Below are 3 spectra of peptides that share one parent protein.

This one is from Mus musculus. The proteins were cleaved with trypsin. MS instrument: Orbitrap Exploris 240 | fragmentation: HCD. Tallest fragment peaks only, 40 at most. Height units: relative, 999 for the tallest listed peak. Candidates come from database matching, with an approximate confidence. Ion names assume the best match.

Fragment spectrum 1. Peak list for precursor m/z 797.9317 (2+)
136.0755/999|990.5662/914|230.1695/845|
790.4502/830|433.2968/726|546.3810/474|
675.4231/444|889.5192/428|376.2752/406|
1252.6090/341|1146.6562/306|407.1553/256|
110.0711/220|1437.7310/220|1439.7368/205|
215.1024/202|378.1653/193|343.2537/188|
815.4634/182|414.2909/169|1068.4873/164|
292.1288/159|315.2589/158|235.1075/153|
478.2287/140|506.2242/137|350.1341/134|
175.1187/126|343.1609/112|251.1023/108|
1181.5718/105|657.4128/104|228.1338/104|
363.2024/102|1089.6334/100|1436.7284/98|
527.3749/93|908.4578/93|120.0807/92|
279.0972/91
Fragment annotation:
- 136.0755: immonium Y
- 175.1187: y1
- 230.1695: whole tag
- 315.2589: a1
- 343.2537: b1
- 414.2909: b2
- 527.3749: b3
- 815.4634: b6
- 908.4578: y8
- 1068.4873: y9
- 1181.5718: y10
- 1252.6090: y11
Ranking:
  [TMT6plex]-IAIC[Carbamidomethyl]GAISQYNR - confident

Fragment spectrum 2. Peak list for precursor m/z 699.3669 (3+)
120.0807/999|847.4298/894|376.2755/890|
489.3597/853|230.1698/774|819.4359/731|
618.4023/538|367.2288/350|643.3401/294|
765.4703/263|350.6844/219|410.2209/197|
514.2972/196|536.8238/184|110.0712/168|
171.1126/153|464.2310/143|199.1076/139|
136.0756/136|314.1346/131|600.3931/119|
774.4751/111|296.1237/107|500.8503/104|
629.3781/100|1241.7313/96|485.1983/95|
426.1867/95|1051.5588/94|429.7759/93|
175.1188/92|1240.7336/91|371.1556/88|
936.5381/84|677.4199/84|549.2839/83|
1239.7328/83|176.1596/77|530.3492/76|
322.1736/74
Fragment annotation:
- 110.0712: immonium H
- 120.0807: immonium F
- 171.1126: int. PT-CO
- 199.1076: int. PT
- 230.1698: whole tag
- 296.1237: int. PTD-H2O
- 314.1346: int. PTD
- 322.1736: b3^2
- 350.6844: b4^2
- 367.2288: b1
- 371.1556: int. PTDG
- 376.2755: y1
- 485.1983: int. PTDGN
- 489.3597: y2
- 514.2972: b2
- 600.3931: y3-H2O
- 618.4023: y3
- 643.3401: b3
- 765.4703: y4
- 819.4359: a5
- 847.4298: b5
- 936.5381: y6
- 1051.5588: y7
Ranking:
  [TMT6plex]-HFEGFPTDGNFELK[TMT6plex] - confident

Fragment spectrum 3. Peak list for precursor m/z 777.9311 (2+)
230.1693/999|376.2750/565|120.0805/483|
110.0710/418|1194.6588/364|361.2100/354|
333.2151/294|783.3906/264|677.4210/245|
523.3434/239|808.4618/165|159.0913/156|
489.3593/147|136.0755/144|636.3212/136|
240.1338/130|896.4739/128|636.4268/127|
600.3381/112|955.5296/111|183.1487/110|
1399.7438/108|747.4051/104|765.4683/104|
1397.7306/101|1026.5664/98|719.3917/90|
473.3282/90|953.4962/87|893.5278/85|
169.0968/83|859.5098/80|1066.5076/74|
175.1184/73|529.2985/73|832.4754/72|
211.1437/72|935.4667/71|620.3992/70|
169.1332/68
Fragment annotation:
- 120.0805: immonium F
- 169.0968: int. PA
- 230.1693: whole tag
- 240.1338: int. PAA
- 333.2151: a1
- 361.2100: b1
- 376.2750: y1
- 489.3593: y2
- 529.2985: b3
- 600.3381: b4
- 620.3992: y3
- 677.4210: y4
- 747.4051: b5
- 808.4618: y5
- 935.4667: b7
- 955.5296: y6
- 1026.5664: y7
- 1066.5076: b8
- 1194.6588: y9
Ranking:
  [TMT6plex]-MPAAFMGMLK[TMT6plex] - confident

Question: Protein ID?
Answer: Prostaglandin reductase 1 (Ptgr1, Q91YR9).

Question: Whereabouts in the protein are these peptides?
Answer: HFEGFPTDGNFELK (12-25), IAICGAISQYNR (236-247), MPAAFMGMLK (309-318).

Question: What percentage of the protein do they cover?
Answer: Residues covered: 36; residues in the protein: 329; coverage: 11%.